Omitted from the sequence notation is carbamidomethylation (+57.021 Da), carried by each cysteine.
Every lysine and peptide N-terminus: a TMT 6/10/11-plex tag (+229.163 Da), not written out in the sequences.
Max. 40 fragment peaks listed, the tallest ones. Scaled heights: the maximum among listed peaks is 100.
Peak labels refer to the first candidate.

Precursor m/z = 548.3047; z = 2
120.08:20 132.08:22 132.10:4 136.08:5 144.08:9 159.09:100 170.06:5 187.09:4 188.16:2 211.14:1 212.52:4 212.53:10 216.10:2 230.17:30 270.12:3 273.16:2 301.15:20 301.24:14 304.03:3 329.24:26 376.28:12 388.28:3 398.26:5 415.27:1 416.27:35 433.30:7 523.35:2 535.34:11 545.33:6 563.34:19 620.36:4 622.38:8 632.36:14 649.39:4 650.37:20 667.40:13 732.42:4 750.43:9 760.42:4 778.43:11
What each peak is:
132.10	y1 +L
329.24	b1 +V
416.27	b2 +S
563.34	b3 +F
650.37	b4 +S
778.43	b5 +Q
398.26	b2-H2O
545.33	b3-H2O
632.36	b4-H2O
760.42	b5-H2O
301.24	a1
388.28	a2
535.34	a3
622.38	a4
750.43	a5
216.10	int. SQ
120.08	imm(F)
159.09	imm(W)
230.17	cleaved tag
Best candidate: VSFSQWL, probability 99%
Elemental formula: C50[13C]4H79N10[15N]O13 | Calculated mass: 1094.5963 Da | Precursor error: -1.4 ppm | Share of listed intensity explained: 71% | Bond coverage: 6 of 6 | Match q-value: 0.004 | Source protein: FAD-linked sulfhydryl oxidase ALR (Gfer, P56213) | Species: Mus musculus | Neutral mass: 1094.595 Da | Specificity: one end was not made by the enzyme | Residues the ladder does not order: none

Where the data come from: The sample analysed here came from Mus musculus. Recorded for this sample: material: liver. Protein digestion was performed with trypsin. Measurements were performed with Q Exactive HF as the instrument.